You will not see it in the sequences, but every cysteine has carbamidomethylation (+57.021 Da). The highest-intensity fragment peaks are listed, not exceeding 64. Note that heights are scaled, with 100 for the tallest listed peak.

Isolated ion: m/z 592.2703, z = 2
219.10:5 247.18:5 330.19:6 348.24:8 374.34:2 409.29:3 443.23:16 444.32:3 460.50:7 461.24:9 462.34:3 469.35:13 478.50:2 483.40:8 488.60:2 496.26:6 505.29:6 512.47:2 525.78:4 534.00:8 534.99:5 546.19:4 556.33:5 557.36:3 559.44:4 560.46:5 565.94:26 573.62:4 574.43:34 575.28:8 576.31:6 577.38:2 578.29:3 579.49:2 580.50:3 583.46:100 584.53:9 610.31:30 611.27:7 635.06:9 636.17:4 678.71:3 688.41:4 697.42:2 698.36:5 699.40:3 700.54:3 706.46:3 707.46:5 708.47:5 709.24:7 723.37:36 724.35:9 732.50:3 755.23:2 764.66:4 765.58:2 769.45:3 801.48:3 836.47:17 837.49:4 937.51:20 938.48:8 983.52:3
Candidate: DMTLLNSM[Oxidation]DK (firm)
Mods: oxidation on M8
Molecular formula: C47H82N12O19S2
Calculated mass: 1182.5261 Da
Bond coverage: 6 of 9
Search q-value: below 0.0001
Order not fixed by the main ion series: D1-M2, M8-K10
Fragment ions: 219.10 a2, 247.18 b2, 330.19 b3-H2O, 348.24 b3, 409.29 y3, 443.23 b4-H2O, 444.32 b4-H2O isotope, 461.24 b4, 462.34 b4 isotope, 469.35 y8++, 496.26 y4, 556.33 b5-H2O, 574.43 b5, 575.28 b5 isotope, 583.46 precursor-H2O++, 610.31 y5, 611.27 y5 isotope, 688.41 b6, 723.37 y6, 724.35 y6 isotope, 836.47 y7, 837.49 y7 isotope, 937.51 y8, 938.48 y8 isotope

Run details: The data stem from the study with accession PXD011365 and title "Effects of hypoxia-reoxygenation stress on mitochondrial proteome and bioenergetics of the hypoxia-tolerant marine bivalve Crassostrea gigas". The sample comes from Magallana gigas. Sample details: material: gill mitochondria; extract: phosphoprotein-enriched mitochondrial proteins. Protease for the digest: trypsin. The fragment scans are low resolution (about ±0.5 m/z).